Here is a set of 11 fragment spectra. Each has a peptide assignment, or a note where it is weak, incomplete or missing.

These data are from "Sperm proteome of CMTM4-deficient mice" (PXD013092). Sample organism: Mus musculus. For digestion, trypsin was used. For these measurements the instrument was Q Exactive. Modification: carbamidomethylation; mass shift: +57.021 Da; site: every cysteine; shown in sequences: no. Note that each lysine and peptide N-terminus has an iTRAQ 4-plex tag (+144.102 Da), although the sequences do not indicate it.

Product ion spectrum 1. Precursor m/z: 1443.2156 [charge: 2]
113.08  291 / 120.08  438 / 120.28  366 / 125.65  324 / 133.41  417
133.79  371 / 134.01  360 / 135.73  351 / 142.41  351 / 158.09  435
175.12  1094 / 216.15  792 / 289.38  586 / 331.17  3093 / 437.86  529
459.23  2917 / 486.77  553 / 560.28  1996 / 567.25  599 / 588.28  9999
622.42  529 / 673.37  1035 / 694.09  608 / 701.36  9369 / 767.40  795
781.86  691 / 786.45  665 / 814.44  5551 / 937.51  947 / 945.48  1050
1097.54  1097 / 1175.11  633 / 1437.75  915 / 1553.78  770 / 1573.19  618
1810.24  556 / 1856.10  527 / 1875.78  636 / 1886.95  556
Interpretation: ADQELLMYSHDNIICGITSVAFSR with an M+1 precursor - 99%
Explained intensity: 79%
Cleavages seen: 12 of 23
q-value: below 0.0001
Organism: Mus musculus
Ion assignments: 175.12 is y1, 767.40 is y7, 937.51 is y9, 1097.54 is y10, 1437.75 is y13, 216.15 is b1, 331.17 is b2, 459.23 is b3, 588.28 is b4, 701.36 is b5, 814.44 is b6, 945.48 is b7, 158.09 is y1-NH3, 560.28 is a4, 673.37 is a5, 786.45 is a6, 120.08 is imm F

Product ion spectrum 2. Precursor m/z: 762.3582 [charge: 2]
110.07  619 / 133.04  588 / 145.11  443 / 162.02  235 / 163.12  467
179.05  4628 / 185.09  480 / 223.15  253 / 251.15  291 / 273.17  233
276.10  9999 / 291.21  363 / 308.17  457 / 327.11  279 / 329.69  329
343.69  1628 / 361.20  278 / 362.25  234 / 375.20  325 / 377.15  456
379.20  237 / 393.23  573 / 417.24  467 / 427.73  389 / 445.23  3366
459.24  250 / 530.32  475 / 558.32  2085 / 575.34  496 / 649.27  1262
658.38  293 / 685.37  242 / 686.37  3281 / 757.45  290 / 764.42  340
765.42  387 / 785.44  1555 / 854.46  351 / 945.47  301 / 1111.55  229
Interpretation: YHIQVCTTTPC - 99%
Precursor error: -0.8 ppm
Explained intensity: 77%
Cleavages seen: 9 of 10
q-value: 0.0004
Organism: Mus musculus
Ion assignments: 179.05 is y1, 276.10 is y2, 377.15 is y3, 308.17 is b1, 445.23 is b2, 558.32 is b3, 686.37 is b4, 785.44 is b5, 393.23 is b5++, 945.47 is b6, 417.24 is a2, 530.32 is a3, 658.38 is a4, 757.45 is a5, 223.15 is int HI-CO, 251.15 is int HI, 110.07 is imm H, 133.04 is imm C(cam), 145.11 is tag ion

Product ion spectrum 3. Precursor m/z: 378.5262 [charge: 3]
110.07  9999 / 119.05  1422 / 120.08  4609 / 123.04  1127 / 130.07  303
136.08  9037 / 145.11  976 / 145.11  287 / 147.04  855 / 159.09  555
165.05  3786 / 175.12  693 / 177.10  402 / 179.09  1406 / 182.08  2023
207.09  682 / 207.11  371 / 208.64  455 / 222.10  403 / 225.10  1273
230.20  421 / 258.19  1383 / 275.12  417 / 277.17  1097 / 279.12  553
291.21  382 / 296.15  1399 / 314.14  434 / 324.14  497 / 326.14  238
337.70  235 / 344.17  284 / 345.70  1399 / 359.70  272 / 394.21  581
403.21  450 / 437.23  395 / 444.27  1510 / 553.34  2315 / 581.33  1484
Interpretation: IWHHSFY - 98%
Precursor error: -0.7 ppm
Explained intensity: 71%
Cleavages seen: 6 of 6
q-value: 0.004
Ion assignments: 182.08 is y1, 258.19 is b1, 444.27 is b2, 581.33 is b3, 359.70 is b4++, 403.21 is b5++, 394.21 is b5-H2O++, 230.20 is a1, 553.34 is a3, 207.09 is int HS-H2O, 225.10 is int HS, 275.12 is int HH, 296.15 is int WH-CO, 324.14 is int WH, 110.07 is imm H, 120.08 is imm F, 136.08 is imm Y, 159.09 is imm W, 145.11 is tag ion

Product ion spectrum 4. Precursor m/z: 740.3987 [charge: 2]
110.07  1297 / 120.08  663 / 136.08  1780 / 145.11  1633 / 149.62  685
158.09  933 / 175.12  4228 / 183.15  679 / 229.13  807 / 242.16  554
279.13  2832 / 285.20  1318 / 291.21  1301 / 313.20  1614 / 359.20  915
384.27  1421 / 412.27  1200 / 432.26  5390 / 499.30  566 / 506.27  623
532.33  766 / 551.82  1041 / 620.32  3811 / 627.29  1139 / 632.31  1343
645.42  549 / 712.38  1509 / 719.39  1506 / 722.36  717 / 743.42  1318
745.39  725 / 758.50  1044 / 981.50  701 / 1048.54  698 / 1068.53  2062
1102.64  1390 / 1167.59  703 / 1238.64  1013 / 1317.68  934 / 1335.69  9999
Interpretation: PAVSSFSLDSVAR - 99%
Precursor error: -1.5 ppm
Explained intensity: 40%
Cleavages seen: 6 of 12
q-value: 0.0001
Organism: Mus musculus
Ion assignments: 175.12 is y1, 432.26 is y4, 981.50 is y9, 1068.53 is y10, 1167.59 is y11, 1238.64 is y12, 242.16 is b1, 313.20 is b2, 412.27 is b3, 499.30 is b4, 1048.54 is b9, 158.09 is y1-NH3, 229.13 is y2-NH3, 285.20 is a2, 384.27 is a3, 120.08 is imm F, 145.11 is tag ion

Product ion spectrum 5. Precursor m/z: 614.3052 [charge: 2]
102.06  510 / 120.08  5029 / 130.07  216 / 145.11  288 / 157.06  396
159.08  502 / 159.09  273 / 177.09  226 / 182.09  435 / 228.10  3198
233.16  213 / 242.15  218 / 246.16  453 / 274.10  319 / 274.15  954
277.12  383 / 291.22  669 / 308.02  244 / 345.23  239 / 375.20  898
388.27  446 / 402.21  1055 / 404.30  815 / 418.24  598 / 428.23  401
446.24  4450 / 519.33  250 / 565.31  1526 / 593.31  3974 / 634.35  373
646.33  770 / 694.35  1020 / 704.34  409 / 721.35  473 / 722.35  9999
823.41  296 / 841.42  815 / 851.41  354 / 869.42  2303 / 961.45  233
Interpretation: ETAFEFLS(-h2o)SA - 60%; ETAFEFLSS(-h2o)A - 25%
Organism: Mus musculus
Ion assignments, assuming the first: 177.09 is y2, 274.15 is b1, 375.20 is b2, 446.24 is b3, 593.31 is b4, 722.35 is b5, 869.42 is b6, 159.08 is y2-H2O, 228.10 is y3-H2O, 428.23 is b3-H2O, 704.34 is b5-H2O, 851.41 is b6-H2O, 246.16 is a1, 418.24 is a3, 565.31 is a4, 694.35 is a5, 841.42 is a6, 157.06 is int S(-h2o)S, 277.12 is int FE, 102.06 is imm E, 120.08 is imm F, 145.11 is tag ion

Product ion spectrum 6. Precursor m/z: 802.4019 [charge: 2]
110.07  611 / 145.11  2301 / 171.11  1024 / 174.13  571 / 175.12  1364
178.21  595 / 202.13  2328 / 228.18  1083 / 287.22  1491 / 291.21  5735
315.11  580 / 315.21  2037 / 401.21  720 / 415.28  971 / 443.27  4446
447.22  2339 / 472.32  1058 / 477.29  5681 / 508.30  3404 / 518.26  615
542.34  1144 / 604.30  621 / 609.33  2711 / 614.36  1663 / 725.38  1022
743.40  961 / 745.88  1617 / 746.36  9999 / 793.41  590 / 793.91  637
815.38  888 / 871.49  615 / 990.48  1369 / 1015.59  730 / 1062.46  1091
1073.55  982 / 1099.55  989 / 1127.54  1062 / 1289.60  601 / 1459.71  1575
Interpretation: GIQVSNN(deam)GPCLGSR - 70%; other - 30%
Ion assignments: 175.12 is y1, 746.36 is y7, 1062.46 is y10, 1289.60 is y12, 202.13 is b1, 315.21 is b2, 443.27 is b3, 542.34 is b4, 174.13 is a1, 287.22 is a2, 415.28 is a3, 315.11 is int GPC, 145.11 is tag ion

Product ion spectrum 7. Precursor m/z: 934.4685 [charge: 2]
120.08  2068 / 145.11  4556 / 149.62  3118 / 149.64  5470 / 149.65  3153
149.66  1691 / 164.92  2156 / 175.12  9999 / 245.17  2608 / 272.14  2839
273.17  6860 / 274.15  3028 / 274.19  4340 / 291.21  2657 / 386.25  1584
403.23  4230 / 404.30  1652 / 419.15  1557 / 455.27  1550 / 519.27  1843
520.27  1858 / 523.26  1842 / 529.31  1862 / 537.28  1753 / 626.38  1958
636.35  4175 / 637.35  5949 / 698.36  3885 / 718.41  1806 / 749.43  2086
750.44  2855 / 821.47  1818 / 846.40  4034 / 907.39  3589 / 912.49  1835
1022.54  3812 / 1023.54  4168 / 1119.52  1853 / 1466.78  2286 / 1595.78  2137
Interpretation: QLSEEDMAAILSFNR - 99%
Precursor error: -2.3 ppm
Explained intensity: 46%
Cleavages seen: 7 of 14
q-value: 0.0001
Ion assignments: 175.12 is y1, 523.26 is y4, 636.35 is y5, 749.43 is y6, 1022.54 is y9, 1595.78 is y14, 273.17 is b1, 386.25 is b2, 846.40 is b6, 1119.52 is b9, 272.14 is y2-NH3, 455.27 is b3-H2O, 245.17 is a1, 120.08 is imm F, 145.11 is tag ion, 1023.54 is y9 isotope

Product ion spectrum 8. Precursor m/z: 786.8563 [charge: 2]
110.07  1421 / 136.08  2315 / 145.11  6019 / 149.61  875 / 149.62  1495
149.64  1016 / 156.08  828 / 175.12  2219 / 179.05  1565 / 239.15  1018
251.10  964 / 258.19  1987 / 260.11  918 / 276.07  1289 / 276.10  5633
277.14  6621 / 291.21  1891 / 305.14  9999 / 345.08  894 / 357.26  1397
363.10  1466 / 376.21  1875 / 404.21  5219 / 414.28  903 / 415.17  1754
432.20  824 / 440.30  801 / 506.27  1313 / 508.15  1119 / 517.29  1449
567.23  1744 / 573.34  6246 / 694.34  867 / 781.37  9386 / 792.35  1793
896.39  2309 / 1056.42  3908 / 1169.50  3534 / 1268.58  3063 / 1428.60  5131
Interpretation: CVICDSYVRPC - 99%
Precursor error: -2.3 ppm
Explained intensity: 70%
Cleavages seen: 9 of 10
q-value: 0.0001
Organism: Mus musculus
Ion assignments: 179.05 is y1, 276.10 is y2, 432.20 is y3, 694.34 is y5, 781.37 is y6, 896.39 is y7, 1056.42 is y8, 1169.50 is y9, 1268.58 is y10, 305.14 is b1, 404.21 is b2, 517.29 is b3, 792.35 is b5, 415.17 is y3-NH3, 277.14 is a1, 376.21 is a2, 251.10 is int SY, 276.07 is int CD, 345.08 is int CDS-H2O, 363.10 is int CDS, 506.27 is int SYVR, 136.08 is imm Y, 145.11 is tag ion

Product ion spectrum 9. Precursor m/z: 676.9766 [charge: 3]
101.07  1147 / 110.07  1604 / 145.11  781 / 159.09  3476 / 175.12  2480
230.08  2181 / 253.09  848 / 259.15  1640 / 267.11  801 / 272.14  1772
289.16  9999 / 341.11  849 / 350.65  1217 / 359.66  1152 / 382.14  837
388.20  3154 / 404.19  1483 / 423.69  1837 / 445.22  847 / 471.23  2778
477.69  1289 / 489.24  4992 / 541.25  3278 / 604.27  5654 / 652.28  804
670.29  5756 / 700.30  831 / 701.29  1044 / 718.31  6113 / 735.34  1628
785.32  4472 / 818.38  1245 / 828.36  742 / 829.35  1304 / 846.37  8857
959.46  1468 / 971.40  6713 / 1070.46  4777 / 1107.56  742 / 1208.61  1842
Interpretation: NETN(deam)NQIVWDEHDNR - 90%; NETNN(deam)QIVWDEHDNR - 5%
Precursor error: +1.2 ppm
Explained intensity: 90%
Cleavages seen: 14 of 14
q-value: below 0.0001
Organism: Mus musculus
Ion assignments, assuming the first: 175.12 is y1, 289.16 is y2, 404.19 is y3, 541.25 is y4, 670.29 is y5, 785.32 is y6, 971.40 is y7, 1070.46 is y8, 259.15 is b1, 388.20 is b2, 489.24 is b3, 604.27 is b4, 718.31 is b5, 846.37 is b6, 959.46 is b7, 272.14 is y2-NH3, 652.28 is y5-H2O, 477.69 is y7-NH3++, 471.23 is b3-H2O, 700.30 is b5-H2O, 701.29 is b5-NH3, 828.36 is b6-H2O, 829.35 is b6-NH3, 818.38 is a6, 230.08 is int N(deam)N, 253.09 is int HD, 267.11 is int EH, 382.14 is int DEH, 101.07 is imm Q, 110.07 is imm H, 159.09 is imm W, 145.11 is tag ion

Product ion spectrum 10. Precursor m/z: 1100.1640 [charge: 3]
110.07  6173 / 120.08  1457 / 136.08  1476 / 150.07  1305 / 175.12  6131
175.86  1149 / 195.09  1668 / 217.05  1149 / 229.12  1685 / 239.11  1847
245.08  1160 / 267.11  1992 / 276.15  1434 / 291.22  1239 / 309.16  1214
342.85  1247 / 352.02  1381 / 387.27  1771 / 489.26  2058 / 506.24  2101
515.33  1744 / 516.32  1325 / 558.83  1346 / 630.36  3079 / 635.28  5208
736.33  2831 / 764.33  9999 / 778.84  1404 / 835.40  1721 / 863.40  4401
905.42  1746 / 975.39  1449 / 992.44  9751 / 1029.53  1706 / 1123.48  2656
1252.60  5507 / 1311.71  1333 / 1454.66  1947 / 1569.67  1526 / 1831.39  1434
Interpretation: MTEEEVEMLVAGHEDSN(deam)GCINYEELVR - 90%
Precursor error: +3.2 ppm
Explained intensity: 72%
Cleavages seen: 12 of 26
Ion assignments: 175.12 is y1, 387.27 is y3, 516.32 is y4, 1252.60 is y10, 1454.66 is y12, 276.15 is b1, 506.24 is b3, 635.28 is b4, 764.33 is b5, 863.40 is b6, 992.44 is b7, 1123.48 is b8, 736.33 is a5, 835.40 is a6, 195.09 is int GH, 229.12 is int EV, 239.11 is int HE-CO, 245.08 is int ED, 267.11 is int HE, 110.07 is imm H, 136.08 is imm Y

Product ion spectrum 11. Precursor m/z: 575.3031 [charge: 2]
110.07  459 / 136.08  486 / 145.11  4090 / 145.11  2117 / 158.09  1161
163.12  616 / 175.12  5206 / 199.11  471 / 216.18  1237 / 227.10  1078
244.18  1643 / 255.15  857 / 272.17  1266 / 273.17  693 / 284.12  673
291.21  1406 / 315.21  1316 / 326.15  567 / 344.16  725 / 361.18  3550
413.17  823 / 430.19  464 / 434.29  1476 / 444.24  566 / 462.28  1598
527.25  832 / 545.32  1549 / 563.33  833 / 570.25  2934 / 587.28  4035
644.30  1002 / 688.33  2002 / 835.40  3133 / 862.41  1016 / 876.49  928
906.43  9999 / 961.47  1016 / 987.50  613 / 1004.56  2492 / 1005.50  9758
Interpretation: VAFTPEGER - 99%
Precursor error: -2.7 ppm
Explained intensity: 65%
Cleavages seen: 6 of 8
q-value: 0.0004
Organism: Mus musculus
Ion assignments: 175.12 is y1, 361.18 is y3, 587.28 is y5, 688.33 is y6, 835.40 is y7, 906.43 is y8, 244.18 is b1, 315.21 is b2, 462.28 is b3, 563.33 is b4, 158.09 is y1-NH3, 344.16 is y3-NH3, 570.25 is y5-NH3, 545.32 is b4-H2O, 216.18 is a1, 434.29 is a3, 199.11 is int TP, 227.10 is int PE, 284.12 is int PEG, 413.17 is int PEGE, 145.11 is tag ion